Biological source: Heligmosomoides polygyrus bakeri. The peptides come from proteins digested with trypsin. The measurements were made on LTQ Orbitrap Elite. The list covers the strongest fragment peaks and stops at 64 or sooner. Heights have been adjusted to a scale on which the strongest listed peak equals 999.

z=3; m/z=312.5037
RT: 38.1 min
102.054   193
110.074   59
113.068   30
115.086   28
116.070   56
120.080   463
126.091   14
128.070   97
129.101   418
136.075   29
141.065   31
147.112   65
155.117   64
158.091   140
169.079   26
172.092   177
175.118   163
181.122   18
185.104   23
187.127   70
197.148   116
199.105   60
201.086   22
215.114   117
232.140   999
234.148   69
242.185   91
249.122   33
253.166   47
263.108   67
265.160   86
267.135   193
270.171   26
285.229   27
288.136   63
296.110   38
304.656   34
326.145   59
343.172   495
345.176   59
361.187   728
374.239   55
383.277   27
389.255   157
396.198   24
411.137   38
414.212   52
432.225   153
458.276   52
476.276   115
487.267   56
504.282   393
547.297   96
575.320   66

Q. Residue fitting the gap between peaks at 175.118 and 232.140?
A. Between the peaks lies a gap of 57.022, matching glycine (G), for which the residue mass is 57.021.

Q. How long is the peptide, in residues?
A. Residue count: 8.

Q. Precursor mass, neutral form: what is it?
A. Neutral mass: 934.489 Da; formula: (m/z − 1.00728) × 3.

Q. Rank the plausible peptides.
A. KIFDAEGR [secure]

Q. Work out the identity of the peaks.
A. 175.118 is y1 | 232.140 is y2 | 361.187 is y3 | 432.225 is y4 | 242.185 is b2 | 389.255 is b3 | 504.282 is b4 | 575.320 is b5 | 158.091 is y1-NH3 | 215.114 is y2-NH3 | 343.172 is y3-H2O | 172.092 is y3-H2O++ | 414.212 is y4-H2O | 201.086 is int(AE) | 102.054 is Imm-E | 120.080 is Imm-F

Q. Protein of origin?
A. F-BAR domain-containing protein (HPBE_LOCUS9834, A0A3P7ZEG5), residues 837 to 844.